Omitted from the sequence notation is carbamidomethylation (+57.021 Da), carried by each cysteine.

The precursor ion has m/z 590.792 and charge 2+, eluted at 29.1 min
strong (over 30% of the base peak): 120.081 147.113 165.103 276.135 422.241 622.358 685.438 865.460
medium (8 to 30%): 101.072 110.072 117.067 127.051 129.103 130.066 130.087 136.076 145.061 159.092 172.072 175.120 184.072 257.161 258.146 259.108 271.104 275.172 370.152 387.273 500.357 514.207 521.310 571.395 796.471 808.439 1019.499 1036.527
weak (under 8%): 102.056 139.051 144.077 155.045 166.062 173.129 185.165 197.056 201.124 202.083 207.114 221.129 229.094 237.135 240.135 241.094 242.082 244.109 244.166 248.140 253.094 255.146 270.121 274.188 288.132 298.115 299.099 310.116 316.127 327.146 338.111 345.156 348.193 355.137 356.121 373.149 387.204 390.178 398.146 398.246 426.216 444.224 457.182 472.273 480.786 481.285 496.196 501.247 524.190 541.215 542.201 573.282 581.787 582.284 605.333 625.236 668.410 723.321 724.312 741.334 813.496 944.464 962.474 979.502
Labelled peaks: 147.113 y1 +K, 275.172 y2 +Q, 422.241 y3 +F, 521.310 y4 +V, 622.358 y5 +T, 808.439 y6 +W, 865.460 y7 +G, 979.502 y8 +N, 1036.527 y9 +G, 145.061 b2 +GS, 202.083 b3 +G, 316.127 b4 +N, 373.149 b5 +G, 129.103 y1-H2O, 130.087 y1-NH3, 257.161 y2-H2O, 258.146 y2-NH3, 605.333 y5-NH3, 962.474 y8-NH3, 1019.499 y9-NH3, 127.051 b2-H2O, 184.072 b3-H2O, 298.115 b4-H2O, 299.099 b4-NH3, 355.137 b5-H2O, 356.121 b5-NH3, 541.215 b6-H2O, 542.201 b6-NH3, 741.334 b8-H2O, 117.067 a2, 288.132 a4, 581.787 parent-H2O++, 582.284 parent-NH3++, 144.077 internal GN-CO, 172.072 internal GN, 173.129 internal TV-CO, 201.124 internal TV, 229.094 internal GNG, 244.109 internal GW, 248.140 internal FQ-CO, 276.135 internal FQ, 327.146 internal GWT-H2O, 345.156 internal GWT, 348.193 internal TVF, 387.204 internal WTV, 444.224 internal GWTV, 101.072 imm. Q, 120.081 imm. F, 159.092 imm. W
Best match: GSGNGWTVFQK (almost certain, 99%)
Bond coverage: 9 of 10; Protein's organism: Homo sapiens; Measured neutral mass: 1179.569 Da

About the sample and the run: Sample species: Homo sapiens. Sample conditions: material: blood plasma; clinical group: obesity; extract: undepleted plasma digest. Peptides were fragmented with HCD.